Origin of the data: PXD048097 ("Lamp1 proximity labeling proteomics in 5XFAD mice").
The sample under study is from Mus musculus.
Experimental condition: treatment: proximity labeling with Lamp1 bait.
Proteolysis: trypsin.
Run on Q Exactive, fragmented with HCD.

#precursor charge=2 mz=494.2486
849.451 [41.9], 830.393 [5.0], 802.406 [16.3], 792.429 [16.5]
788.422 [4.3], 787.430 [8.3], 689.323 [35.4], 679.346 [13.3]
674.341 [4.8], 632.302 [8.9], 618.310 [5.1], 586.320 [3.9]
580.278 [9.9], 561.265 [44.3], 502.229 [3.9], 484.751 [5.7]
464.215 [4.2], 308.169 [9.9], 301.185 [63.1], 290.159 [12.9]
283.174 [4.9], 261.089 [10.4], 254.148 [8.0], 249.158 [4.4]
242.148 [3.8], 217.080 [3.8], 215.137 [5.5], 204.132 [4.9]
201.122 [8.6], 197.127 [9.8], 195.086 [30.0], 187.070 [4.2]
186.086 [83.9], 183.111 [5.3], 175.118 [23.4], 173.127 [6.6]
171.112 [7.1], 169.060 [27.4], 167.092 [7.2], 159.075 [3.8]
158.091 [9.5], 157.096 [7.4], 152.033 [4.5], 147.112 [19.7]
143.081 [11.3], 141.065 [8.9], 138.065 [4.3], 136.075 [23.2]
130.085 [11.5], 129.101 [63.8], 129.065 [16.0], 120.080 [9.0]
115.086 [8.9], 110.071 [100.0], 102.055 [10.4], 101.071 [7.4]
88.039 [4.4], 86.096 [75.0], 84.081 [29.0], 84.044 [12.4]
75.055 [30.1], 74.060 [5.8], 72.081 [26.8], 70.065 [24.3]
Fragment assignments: 70.065: imm P; 84.044: imm Q-NH3; 84.081: imm K-NH3; 86.096: imm L/I; 101.071: imm Q; 129.101: y1-H2O; 130.085: y1-NH3; 147.112: y1; 158.091: a2; 169.060: b2-NH3; 186.086: b2; 204.132: y2; 242.148: internal IGA; 283.174: y3-H2O; 301.185: y3; 464.215: y4; 561.265: y5; 632.302: y6; 689.323: y7; 802.406: y8
Sequences that fit:
#1 GQIGAPM[+31.9898]PGK (confidence 0.90)
Precursor mass error: -2.9 ppm
Backbone bonds with an ion: 8 of 9
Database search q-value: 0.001
Observed mass: 986.483 Da
Residues the ladder does not order: G1-Q2